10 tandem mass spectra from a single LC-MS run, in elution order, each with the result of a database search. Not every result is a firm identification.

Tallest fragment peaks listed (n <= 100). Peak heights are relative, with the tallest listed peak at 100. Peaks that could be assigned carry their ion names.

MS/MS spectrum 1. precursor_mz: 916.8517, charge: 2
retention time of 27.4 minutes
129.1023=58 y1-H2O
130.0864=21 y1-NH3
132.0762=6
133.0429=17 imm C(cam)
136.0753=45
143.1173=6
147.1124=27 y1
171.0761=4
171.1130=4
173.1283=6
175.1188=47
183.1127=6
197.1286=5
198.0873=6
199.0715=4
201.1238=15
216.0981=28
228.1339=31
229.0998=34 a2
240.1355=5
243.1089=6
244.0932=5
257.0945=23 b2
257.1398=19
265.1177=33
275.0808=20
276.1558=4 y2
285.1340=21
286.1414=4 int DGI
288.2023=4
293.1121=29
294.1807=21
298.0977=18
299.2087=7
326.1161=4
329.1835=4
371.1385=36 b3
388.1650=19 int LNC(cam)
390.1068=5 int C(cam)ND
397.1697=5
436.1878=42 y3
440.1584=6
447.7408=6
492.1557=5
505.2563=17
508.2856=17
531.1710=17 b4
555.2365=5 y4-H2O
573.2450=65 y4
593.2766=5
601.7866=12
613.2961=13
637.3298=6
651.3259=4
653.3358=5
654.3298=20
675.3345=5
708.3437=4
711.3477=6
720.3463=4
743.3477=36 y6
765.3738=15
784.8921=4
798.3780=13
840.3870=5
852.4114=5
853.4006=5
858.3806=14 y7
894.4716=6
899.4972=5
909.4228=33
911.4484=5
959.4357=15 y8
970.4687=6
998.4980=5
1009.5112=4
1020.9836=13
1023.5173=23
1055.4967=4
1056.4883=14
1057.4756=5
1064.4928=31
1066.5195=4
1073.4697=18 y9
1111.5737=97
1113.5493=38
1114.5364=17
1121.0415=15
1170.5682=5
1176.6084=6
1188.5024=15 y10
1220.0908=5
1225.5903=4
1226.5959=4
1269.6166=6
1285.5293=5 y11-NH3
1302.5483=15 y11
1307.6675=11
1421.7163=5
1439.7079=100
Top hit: C(pyrocam)LNC(cam)NDNTDGIHC(cam)EK (75%); or none of these (25%)
Measured neutral mass: 1831.689 Da

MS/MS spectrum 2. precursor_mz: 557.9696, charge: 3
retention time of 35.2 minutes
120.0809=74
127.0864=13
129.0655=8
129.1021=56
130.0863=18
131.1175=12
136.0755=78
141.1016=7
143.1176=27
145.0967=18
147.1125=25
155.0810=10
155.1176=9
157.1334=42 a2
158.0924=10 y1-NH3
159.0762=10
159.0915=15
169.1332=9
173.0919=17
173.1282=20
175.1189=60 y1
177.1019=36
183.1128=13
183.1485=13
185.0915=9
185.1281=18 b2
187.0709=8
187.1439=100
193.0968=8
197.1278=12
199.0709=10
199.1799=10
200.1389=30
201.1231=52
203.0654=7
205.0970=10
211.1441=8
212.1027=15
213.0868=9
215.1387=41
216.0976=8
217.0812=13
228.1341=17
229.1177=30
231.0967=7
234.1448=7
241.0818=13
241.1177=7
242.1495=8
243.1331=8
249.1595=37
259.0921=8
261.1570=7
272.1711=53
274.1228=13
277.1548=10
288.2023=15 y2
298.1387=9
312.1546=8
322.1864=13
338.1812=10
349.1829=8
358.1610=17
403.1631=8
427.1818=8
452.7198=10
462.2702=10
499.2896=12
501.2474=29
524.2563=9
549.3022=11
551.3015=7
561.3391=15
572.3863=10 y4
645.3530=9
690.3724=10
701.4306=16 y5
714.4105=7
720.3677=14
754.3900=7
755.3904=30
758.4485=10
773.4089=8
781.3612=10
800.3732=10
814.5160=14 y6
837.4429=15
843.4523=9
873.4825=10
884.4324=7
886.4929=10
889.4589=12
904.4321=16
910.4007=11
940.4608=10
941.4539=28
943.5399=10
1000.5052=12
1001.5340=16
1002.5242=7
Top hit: ALEEANTELEVK(cam)IR (40%); or none of these (60%)
Measured neutral mass: 1670.887 Da

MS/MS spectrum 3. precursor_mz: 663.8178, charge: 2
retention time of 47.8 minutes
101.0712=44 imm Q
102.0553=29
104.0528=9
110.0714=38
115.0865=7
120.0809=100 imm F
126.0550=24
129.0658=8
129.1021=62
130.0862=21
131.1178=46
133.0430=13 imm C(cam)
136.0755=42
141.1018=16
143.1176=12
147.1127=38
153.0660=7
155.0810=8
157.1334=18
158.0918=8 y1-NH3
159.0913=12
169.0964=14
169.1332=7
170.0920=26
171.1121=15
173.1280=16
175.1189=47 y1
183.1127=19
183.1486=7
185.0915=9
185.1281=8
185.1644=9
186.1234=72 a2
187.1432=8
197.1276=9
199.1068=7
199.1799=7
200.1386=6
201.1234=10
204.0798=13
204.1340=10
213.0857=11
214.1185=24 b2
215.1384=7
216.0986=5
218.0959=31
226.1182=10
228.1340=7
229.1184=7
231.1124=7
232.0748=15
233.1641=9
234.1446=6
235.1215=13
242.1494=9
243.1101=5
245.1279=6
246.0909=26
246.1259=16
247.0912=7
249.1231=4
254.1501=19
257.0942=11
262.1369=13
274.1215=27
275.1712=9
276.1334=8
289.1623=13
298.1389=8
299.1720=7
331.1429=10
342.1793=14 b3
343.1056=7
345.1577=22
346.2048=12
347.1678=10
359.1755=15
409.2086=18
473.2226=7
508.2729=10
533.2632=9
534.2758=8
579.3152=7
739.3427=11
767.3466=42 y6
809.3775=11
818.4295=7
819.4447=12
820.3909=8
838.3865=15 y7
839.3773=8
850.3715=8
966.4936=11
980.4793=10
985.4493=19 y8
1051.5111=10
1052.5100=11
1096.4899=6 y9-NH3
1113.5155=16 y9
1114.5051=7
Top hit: (cam)-GVQFAPFSTC(cam)R (65%); or none of these (35%)
Measured neutral mass: 1325.621 Da

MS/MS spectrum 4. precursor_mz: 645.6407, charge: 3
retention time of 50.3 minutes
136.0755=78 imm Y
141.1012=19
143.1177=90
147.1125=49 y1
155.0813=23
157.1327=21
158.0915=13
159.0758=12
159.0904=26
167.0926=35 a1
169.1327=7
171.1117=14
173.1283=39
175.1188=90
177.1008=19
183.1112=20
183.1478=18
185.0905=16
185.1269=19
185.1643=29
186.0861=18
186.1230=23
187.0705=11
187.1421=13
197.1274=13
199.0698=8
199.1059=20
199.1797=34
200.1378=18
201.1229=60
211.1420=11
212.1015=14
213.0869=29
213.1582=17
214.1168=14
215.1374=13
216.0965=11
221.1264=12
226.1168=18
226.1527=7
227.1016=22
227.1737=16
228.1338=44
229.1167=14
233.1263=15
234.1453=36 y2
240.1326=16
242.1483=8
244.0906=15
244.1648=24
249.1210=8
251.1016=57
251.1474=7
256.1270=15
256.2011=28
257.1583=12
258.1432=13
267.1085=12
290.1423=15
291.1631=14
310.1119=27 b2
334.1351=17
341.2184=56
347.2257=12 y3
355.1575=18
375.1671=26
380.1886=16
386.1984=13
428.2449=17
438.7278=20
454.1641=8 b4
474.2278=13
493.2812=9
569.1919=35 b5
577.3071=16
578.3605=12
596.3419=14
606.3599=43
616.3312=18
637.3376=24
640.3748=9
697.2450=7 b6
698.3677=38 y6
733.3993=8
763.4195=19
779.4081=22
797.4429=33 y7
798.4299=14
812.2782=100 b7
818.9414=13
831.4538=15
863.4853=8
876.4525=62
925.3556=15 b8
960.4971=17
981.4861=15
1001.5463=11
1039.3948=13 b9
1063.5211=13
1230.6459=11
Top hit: (cam)-HDSGDQDINVVSTYISK (65%); or H(cam)DSGDQDINVVSTYISK (10%); or none of these (25%)
Measured neutral mass: 1933.900 Da

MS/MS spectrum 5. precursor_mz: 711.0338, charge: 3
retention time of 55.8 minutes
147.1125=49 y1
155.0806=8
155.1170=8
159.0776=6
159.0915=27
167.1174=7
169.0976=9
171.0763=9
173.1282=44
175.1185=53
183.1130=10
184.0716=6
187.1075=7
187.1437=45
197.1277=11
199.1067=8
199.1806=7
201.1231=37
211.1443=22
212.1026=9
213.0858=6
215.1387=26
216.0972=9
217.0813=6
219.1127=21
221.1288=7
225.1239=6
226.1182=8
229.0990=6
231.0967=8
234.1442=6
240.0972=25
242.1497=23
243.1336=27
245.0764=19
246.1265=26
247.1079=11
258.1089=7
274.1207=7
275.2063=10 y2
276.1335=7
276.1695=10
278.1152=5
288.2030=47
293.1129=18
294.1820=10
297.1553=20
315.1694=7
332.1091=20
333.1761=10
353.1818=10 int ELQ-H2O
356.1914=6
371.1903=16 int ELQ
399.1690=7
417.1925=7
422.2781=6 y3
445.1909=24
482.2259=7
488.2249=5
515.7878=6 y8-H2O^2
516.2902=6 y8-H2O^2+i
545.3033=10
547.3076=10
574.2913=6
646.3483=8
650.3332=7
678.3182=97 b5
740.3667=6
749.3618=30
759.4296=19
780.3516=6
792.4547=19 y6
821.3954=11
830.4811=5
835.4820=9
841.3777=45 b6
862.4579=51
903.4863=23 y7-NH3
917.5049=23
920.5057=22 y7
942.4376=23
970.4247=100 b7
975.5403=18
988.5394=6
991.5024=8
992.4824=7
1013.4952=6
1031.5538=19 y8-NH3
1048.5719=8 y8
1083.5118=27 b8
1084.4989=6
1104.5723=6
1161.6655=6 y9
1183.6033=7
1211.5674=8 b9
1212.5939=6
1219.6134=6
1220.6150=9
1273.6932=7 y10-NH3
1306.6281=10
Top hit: (cam)-RFSTEYELQQLEQFKK (60%); or none of these (40%)
Measured neutral mass: 2130.080 Da

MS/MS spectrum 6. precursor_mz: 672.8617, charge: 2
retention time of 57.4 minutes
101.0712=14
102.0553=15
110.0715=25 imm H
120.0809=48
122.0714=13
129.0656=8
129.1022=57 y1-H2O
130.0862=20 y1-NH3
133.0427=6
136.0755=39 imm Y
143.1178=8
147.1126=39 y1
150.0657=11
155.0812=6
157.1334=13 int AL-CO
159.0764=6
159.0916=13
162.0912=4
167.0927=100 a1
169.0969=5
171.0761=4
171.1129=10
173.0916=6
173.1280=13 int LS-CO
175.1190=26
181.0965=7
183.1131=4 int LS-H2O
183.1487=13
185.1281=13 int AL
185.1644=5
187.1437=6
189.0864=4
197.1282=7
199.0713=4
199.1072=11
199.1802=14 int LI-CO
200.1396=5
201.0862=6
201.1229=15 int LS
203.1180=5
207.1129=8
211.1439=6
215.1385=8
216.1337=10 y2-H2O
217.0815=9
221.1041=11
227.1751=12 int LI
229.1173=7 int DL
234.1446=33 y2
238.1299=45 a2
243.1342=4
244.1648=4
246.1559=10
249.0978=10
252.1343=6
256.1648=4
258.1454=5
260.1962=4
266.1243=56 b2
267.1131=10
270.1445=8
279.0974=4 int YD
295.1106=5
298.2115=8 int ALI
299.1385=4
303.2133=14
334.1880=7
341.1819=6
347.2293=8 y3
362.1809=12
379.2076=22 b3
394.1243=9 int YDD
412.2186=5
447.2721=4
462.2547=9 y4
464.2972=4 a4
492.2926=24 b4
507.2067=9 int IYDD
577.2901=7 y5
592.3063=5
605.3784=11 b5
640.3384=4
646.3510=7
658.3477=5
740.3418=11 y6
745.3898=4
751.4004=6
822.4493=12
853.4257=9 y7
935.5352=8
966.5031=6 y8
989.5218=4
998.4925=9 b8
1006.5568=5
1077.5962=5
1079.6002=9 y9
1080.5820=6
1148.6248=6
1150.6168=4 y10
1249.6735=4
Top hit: (cam)-HALIIYDDLSK (80%); or H(cam)ALIIYDDLSK (10%)
Source protein: ATP synthase F(1) complex subunit alpha, mitochondrial (ATP5F1A, P25705)
Measured neutral mass: 1343.709 Da

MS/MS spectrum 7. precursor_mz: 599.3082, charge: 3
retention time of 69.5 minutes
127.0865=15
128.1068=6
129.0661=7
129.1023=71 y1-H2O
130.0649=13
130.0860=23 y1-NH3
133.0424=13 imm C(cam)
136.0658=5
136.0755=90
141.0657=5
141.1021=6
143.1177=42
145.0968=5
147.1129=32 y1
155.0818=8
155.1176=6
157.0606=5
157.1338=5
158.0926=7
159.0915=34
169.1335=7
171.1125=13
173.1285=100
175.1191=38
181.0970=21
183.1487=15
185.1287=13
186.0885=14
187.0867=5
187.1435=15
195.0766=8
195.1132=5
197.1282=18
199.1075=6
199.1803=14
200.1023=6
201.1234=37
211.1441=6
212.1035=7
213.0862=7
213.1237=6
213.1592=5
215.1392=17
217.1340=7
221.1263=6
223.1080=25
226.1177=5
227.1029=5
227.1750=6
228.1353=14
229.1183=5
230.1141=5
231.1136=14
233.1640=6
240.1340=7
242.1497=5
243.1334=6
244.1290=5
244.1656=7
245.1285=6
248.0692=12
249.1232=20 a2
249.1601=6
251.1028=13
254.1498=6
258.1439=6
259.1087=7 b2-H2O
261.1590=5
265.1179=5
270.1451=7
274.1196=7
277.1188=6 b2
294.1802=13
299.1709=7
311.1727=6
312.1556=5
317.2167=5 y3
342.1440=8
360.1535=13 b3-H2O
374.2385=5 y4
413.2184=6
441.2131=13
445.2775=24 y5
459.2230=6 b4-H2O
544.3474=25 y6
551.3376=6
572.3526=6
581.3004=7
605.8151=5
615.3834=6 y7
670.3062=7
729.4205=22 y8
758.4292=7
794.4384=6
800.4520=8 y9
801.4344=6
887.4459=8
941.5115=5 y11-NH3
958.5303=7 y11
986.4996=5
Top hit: EFTVC(cam)SIGTANAVAGAVK with an M+1 precursor (99%)
Modifications: carbamidomethylation on C5
Source protein: Nuclear pore complex protein Nup160 (NUP160, Q12769)
Measured neutral mass: 1794.903 Da (M+1 peak)

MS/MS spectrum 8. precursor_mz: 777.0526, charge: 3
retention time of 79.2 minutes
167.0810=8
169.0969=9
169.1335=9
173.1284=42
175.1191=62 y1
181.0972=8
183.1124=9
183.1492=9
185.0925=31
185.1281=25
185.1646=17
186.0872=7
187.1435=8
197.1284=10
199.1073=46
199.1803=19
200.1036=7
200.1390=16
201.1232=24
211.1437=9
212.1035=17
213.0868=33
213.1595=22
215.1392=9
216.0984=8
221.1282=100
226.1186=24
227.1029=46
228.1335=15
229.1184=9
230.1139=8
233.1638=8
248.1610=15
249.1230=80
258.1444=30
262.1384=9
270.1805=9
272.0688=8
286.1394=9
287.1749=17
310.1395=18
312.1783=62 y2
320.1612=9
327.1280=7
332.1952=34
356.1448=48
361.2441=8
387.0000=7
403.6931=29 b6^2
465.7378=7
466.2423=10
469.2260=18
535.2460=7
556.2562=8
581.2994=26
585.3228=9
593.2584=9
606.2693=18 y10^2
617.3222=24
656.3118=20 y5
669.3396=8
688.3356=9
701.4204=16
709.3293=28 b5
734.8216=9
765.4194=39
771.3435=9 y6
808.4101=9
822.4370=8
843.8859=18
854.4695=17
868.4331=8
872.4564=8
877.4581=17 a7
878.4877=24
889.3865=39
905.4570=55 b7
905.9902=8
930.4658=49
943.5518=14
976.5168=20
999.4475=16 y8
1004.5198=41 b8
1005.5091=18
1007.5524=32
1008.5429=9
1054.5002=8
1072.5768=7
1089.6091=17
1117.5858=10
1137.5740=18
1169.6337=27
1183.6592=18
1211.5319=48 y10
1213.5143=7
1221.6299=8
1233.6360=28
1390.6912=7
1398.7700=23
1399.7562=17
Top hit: FRFEEPVVLPDLDDQTDHR with an M+1 precursor (99%)
Modifications: none
Source protein: Neurogenic locus notch homolog protein 1 (NOTCH1, P46531)
Measured neutral mass: 2328.136 Da (M+1 peak)

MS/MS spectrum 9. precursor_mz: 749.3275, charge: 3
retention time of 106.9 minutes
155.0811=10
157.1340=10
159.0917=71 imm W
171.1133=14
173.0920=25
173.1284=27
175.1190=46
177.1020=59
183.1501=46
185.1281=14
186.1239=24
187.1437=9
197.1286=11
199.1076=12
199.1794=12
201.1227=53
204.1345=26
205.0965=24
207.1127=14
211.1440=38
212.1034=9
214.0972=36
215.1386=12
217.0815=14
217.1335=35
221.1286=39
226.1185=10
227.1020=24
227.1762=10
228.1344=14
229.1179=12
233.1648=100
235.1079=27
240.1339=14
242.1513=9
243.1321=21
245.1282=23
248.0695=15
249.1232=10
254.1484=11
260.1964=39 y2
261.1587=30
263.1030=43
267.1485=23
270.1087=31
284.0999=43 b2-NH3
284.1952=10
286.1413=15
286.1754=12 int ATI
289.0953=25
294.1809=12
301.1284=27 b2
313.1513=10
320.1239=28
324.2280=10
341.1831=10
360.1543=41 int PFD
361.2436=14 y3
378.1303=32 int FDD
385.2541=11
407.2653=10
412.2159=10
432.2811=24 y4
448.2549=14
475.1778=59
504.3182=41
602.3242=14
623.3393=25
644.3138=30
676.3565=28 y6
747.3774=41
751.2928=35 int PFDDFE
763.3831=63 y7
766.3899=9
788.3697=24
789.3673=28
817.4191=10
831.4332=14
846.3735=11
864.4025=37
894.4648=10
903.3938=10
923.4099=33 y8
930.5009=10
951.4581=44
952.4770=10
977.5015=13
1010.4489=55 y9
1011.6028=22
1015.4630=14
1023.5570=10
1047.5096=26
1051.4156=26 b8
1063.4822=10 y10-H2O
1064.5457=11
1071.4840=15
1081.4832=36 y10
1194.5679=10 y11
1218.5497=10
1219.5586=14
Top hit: WNPFDDFEIASC(cam)SEDATIK with an M+1 precursor (99%)
Modifications: carbamidomethylation on C12
Source protein: Coronin-2A (CORO2A, Q92828)
Measured neutral mass: 2244.961 Da (M+1 peak)

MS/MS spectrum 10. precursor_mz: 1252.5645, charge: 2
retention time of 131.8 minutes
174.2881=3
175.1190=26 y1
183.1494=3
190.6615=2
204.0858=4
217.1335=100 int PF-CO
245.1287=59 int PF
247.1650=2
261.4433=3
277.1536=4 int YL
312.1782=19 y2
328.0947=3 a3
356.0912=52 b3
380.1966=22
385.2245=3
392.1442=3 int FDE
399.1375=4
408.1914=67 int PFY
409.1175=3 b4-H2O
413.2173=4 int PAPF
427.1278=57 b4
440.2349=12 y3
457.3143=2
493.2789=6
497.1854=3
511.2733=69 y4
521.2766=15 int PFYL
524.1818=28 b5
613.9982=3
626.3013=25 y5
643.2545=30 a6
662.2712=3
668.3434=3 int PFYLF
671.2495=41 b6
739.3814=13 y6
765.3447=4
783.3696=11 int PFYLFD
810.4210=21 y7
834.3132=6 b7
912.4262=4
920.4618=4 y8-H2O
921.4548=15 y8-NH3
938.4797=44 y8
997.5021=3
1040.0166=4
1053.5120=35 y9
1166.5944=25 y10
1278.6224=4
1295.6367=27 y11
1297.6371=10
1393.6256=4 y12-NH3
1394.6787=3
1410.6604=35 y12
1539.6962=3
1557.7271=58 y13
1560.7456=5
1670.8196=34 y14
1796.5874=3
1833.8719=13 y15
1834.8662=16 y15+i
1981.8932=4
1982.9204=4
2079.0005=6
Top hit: C(pyrocam)DPAPFYLFDEIDQALDAQHR (70%); or none of these (30%)
Measured neutral mass: 2503.114 Da

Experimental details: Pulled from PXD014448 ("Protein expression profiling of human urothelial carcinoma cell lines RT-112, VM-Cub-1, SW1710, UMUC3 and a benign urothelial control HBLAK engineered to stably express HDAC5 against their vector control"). The sample comes from Homo sapiens. Experimental condition: strain: HBLAK; material: cultured cells; genotype: empty vector control; health: benign urothelial; medium: CnT-Prime epithelial culture medium. The peptides result from digestion with trypsin. Fragmentation was carried out by HCD, with Q Exactive as the instrument.